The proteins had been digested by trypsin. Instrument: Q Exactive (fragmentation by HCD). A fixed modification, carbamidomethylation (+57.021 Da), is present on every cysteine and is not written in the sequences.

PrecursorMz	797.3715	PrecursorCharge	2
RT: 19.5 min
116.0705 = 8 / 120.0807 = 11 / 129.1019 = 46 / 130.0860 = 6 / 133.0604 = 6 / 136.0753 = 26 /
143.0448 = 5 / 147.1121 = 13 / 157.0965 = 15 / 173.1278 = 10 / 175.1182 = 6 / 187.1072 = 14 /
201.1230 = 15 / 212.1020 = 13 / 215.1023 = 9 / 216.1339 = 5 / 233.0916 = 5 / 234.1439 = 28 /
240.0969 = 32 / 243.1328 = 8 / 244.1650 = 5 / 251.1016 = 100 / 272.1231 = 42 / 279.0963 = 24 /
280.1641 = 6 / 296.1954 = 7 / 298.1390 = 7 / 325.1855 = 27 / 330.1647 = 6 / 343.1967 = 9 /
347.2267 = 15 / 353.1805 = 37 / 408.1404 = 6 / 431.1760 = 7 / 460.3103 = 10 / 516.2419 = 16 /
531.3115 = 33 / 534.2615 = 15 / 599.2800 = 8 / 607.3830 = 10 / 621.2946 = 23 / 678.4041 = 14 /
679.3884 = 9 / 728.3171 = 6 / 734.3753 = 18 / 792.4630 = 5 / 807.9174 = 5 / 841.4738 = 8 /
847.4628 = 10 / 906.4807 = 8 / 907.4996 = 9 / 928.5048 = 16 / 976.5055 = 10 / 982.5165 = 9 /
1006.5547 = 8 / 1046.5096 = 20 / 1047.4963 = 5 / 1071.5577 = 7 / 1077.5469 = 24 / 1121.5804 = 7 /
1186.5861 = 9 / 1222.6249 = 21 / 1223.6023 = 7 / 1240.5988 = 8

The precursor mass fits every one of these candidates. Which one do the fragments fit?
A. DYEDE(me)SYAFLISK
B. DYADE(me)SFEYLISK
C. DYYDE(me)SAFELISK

Choice A (DYEDE(me)SYAFLISK). Per candidate, the matched b and y ions number 11 for A, 5 for B and 5 for C.

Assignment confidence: 90%
Marked peaks: 147.11 (y1) | 234.14 (y2) | 347.23 (y3) | 460.31 (y4) | 607.38 (y5) | 678.40 (y6) | 841.47 (y7) | 928.50 (y8) | 1071.56 (y9) | 1186.59 (y10) | 279.10 (b2) | 408.14 (b3) | 129.10 (y1-H2O) | 130.09 (y1-NH3) | 216.13 (y2-H2O) | 251.10 (a2) | 120.08 (immonium F) | 136.08 (immonium Y)